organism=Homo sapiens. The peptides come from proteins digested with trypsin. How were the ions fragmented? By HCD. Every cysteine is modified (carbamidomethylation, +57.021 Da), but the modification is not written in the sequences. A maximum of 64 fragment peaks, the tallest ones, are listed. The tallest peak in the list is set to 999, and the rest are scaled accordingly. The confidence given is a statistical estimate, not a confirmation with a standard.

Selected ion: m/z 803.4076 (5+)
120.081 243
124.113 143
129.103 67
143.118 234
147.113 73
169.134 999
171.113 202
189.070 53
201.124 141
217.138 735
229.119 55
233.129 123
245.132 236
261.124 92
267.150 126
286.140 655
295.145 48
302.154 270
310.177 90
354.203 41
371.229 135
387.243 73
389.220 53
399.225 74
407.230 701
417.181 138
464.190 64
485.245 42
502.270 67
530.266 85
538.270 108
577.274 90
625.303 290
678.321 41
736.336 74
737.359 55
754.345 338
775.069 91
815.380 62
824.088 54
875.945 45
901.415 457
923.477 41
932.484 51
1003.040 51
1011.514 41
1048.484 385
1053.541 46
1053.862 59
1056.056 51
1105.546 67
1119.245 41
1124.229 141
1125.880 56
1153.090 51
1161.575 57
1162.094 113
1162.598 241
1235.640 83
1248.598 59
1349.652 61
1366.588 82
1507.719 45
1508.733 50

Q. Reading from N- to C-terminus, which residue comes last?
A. Lysine, i.e. K.

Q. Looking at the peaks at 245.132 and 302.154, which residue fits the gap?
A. That is a gap of 57.022, so it matches glycine (G) (residue mass 57.021).

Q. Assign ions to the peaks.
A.
147.113 y1 +K
310.177 y2 +Y
407.230 y3 +P
538.270 y4 +M
625.303 y5 +S
754.345 y6 +E
901.415 y7 +F
1048.484 y8 +F
1161.575 y9 +I
1248.598 y10 +S
1349.652 y11 +T
1507.719 y13 +SA
1003.040 y17(2+)
1053.541 y28(3+)
1124.229 y30(3+) +PD
245.132 b2 +IM
302.154 b3 +G
530.266 b5 +LD
129.103 y1-18
389.220 y3-18
261.124 y4-17(2+)
736.336 y6-18
217.138 a2
502.270 a5
143.118 int GL-28
171.113 int GL
189.070 int MG
201.124 int IS
229.119 int LD
267.150 int FF-28
286.140 int GLD
295.145 int FF
399.225 int GLDL
417.181 int MGLD
464.190 int PDGGH
577.274 int PDGGHL
120.081 imm F
1508.733 y13 iso1

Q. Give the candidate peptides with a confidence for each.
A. IMGLDLPDGGHLTHGFMTDKKKISATSIFFESMPYK [confident, 99%]